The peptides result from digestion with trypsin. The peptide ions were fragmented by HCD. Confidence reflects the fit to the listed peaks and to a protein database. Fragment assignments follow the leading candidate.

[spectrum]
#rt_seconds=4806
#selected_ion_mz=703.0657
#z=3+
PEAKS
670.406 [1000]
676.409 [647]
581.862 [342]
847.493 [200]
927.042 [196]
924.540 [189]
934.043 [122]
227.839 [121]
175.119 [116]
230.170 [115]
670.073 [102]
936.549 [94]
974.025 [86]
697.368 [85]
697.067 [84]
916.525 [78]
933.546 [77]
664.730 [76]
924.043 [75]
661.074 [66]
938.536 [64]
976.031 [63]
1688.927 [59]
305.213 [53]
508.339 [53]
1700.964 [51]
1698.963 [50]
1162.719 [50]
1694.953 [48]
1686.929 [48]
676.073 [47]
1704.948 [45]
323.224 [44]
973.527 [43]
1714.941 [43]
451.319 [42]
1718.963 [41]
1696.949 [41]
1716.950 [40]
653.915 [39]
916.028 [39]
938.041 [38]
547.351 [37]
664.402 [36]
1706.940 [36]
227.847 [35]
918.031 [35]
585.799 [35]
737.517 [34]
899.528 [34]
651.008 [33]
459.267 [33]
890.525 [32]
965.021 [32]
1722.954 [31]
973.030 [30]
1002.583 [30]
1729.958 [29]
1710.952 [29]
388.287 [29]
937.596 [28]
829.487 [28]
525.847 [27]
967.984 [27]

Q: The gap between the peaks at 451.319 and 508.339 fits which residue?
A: With a residue mass of 57.021, glycine (G) matches the gap of 57.020.

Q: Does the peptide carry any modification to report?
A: Yes, the peptide has a TMTpro tag on the N-terminus, a TMTpro tag on K1, phosphorylation on S5 and a TMTpro tag on K10.

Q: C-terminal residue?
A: Lysine (K).

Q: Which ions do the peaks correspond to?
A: 451.319 y(1), 508.339 y(2), 847.493 y(5), 585.799 y(7)++, 737.517 b(1), 937.596 b(3), 547.351 b(4)++, 1162.719 b(5)-H3PO4, 581.862 b(5)-H3PO4++, 670.406 precursor-H3PO4+++, 697.067 precursor-H2O+++, 305.213 tag ion

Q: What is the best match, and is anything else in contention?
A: (+304.21)-K(+304.21)AERS(+79.97)PNQGK(+304.21) (firm, 99%)

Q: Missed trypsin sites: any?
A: missed=2; after K1 and R4.